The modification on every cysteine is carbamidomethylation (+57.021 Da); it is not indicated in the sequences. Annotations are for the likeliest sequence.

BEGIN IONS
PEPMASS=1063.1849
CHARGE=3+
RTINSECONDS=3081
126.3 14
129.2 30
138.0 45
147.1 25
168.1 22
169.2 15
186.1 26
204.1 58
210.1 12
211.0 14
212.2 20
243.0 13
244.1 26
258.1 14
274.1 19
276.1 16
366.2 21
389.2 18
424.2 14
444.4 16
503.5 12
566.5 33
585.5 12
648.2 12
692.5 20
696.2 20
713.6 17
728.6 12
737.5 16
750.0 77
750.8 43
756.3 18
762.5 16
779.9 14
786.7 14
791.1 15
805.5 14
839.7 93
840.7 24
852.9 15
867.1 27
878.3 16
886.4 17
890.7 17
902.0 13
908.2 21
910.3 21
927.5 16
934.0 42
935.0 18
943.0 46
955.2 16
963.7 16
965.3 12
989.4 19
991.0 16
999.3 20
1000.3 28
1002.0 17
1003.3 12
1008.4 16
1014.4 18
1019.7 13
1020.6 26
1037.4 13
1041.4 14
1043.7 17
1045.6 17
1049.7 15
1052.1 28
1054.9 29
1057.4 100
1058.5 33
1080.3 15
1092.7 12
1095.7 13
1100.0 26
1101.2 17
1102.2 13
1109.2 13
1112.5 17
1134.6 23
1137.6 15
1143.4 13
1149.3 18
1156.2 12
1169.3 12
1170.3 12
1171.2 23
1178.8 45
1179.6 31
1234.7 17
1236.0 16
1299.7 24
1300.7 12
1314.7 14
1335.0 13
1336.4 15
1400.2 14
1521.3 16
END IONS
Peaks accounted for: b13²⁺ (750.0); b21²⁺ (1178.8); y1 (147.1); b23²⁺ (1299.7); b7²⁺ (366.2); b12²⁺ (692.5); y9 (989.4); y3 (389.2); y2 (276.1); y24²⁺ (1336.4); b2 (258.1); b20²⁺ (1143.4)
Top hit: KEEEGSANRRPEDQELESLSAIEAELEK via the M+1 peak
Assignment confidence: strong
Close rivals: n/a
Calculated monoisotopic mass: 3185.5324 Da | Cleavages seen: 12 of 27 | Protein: Chromogranin-A (CHGA, P10645) | Residues whose order the peaks leave open: K1-E2, G5-A7, N8-E12, Q14-L19, I22-E23, A24-E25

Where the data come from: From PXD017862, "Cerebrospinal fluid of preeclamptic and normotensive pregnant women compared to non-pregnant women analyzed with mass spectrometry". Source organism: Homo sapiens. Sample conditions: material: cerebrospinal fluid; clinical group: non-pregnant. The protease here was trypsin. Precursors were fragmented using HCD; instrument: Orbitrap Fusion Lumos. Fragment m/z values are accurate only to about 0.5.